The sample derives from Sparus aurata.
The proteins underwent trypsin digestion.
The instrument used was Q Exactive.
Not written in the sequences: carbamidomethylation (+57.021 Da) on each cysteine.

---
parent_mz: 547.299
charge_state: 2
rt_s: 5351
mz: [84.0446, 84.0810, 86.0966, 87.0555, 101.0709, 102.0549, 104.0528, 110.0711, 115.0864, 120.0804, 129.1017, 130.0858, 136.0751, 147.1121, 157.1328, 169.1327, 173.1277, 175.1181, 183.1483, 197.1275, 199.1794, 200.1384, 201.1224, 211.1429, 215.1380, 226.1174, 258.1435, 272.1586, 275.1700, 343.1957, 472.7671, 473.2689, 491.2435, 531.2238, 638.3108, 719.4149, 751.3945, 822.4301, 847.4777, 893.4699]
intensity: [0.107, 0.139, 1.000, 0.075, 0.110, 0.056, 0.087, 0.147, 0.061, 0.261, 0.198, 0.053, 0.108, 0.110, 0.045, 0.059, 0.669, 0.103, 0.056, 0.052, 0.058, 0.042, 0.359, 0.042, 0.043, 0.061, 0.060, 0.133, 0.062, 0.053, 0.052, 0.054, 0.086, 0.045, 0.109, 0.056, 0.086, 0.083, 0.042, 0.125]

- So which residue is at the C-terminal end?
  K, lysine.

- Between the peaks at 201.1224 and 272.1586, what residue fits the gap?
  The gap amounts to 71.0362; the matching residue is alanine (A) at residue mass 71.0371.

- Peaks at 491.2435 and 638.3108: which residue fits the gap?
  The gap equals 147.0673 and corresponds to phenylalanine (F), which has a residue mass of 147.0684.

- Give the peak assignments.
  84.04 is immonium E-H2O, 84.08 is immonium K-NH3, 86.10 is immonium L/I, 101.07 is immonium Q, 102.05 is immonium E, 120.08 is immonium F, 129.10 is y(1)-H2O, 130.09 is y(1)-NH3, 147.11 is y(1), 173.13 is a(2), 201.12 is b(2), 258.14 is y(2)-NH3, 272.16 is b(3), 275.17 is y(2), 343.20 is b(4), 491.24 is y(4), 638.31 is y(5), 751.39 is y(6), 822.43 is y(7), 893.47 is y(8)

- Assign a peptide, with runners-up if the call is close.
  SLAALFSEQK
Estimated confidence: near certain
Other possibilities: none

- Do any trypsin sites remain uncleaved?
  None were missed.

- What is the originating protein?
  MYB binding protein (P160) 1a (MYBBP1A, A0A671TT56), residues 833 to 842.

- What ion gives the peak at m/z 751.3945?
  The peak at m/z 751.3945 comes from y(6), that is, the last 6 residues (LFSEQK), charge 1+.